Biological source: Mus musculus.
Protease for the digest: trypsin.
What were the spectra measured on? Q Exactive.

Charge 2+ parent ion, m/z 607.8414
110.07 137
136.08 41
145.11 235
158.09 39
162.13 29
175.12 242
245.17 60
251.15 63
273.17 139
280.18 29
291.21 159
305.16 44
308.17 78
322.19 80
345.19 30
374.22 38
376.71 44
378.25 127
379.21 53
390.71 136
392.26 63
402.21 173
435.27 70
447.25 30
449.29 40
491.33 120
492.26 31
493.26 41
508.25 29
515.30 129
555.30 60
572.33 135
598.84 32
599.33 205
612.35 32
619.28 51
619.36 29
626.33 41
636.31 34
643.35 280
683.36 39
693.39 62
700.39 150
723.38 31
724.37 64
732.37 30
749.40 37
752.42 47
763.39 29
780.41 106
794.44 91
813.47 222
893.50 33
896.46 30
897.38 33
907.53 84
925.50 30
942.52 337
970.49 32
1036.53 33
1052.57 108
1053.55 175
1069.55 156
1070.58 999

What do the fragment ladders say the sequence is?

Taking the precursor at m/z 607.8414 with its charge of 2+, we get a neutral mass of 1213.668 Da.

Start at 19.018 (water plus a proton) and follow the y series from the C-terminus:
y1 175.12: +156.10 = R
y2 322.19: +147.07 = F
y3 435.27: +113.08 = L/I
y4 572.33: +137.06 = H
y5 700.39: +128.06 = Q
y6 813.47: +113.08 = L/I
y7 942.52: +129.05 = E
From the end of the y ladder to the whole peptide (MH+): 272.16 = Q with the terminal +144.10

b ladder, read from the N-terminal end, beginning with a proton (1.007):
b1 273.17: +272.16 = Q with the terminal +144.10
b2 402.21: +129.04 = E
b3 515.30: +113.09 = L/I
b4 643.35: +128.05 = Q
b5 780.41: +137.06 = H
b6 893.50: +113.09 = L/I
What is left from the last b ion to MH+ less water: 303.16 = a gap that may be F + R (this step gives no order)

(itraq4)-QEIQHLFR, calculated mass 1213.669 Da, is the peptide that was matched. The steps do not tell L from I, so the letters chosen there are not shown by the ladders.

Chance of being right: 99%
Ion assignments:
110.07,Imm-H
145.11,whole tag
158.09,y1-17
175.12,y1
245.17,a1
251.15,internal-HL
273.17,b1
305.16,y2-17
322.19,y2
374.22,a2
379.21,internal-IQH
390.71,b5(2+)
402.21,b2
435.27,y3
447.25,b6(2+)
508.25,internal-EIQH
515.30,b3
555.30,y4-17
572.33,y4
598.84,p-18(2+)
599.33,p-17(2+)
626.33,b4-17
643.35,b4
683.36,y5-17
700.39,y5
752.42,a5
763.39,b5-17
780.41,b5
813.47,y6
893.50,b6
925.50,y7-17
942.52,y7